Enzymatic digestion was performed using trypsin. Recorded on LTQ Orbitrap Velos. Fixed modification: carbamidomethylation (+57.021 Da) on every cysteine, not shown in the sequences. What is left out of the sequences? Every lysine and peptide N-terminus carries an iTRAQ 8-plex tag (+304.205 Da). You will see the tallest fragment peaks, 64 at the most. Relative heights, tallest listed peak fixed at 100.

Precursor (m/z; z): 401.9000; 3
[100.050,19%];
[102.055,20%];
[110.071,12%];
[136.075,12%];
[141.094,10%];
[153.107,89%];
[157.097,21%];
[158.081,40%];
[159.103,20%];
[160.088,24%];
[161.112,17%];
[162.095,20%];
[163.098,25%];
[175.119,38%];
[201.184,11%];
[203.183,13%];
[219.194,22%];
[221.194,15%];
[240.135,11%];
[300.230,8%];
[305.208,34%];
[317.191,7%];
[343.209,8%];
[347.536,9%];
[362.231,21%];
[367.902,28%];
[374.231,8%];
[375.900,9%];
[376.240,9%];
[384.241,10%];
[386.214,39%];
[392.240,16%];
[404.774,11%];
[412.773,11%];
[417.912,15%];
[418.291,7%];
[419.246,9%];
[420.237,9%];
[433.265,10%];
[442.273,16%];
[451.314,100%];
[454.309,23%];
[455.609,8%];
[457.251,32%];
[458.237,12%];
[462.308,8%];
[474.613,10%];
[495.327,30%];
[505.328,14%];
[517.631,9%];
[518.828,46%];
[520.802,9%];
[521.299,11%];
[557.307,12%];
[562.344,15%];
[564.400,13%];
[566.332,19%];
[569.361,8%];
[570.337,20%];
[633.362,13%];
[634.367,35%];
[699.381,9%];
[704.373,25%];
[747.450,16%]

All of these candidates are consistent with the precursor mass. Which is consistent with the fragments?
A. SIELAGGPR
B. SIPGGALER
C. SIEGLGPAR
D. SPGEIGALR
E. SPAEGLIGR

Candidate A. For the b and y ions, the match counts are 9 for A, 4 for B, 7 for C, 2 for D and 2 for E.

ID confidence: 90%
Fragment matches: y1 (175.12); y4 (386.21); y5 (457.25); y6 (570.34); y7 (699.38); b1 (392.24); b2 (505.33); b3 (634.37); b4 (747.45); imm. E (102.06)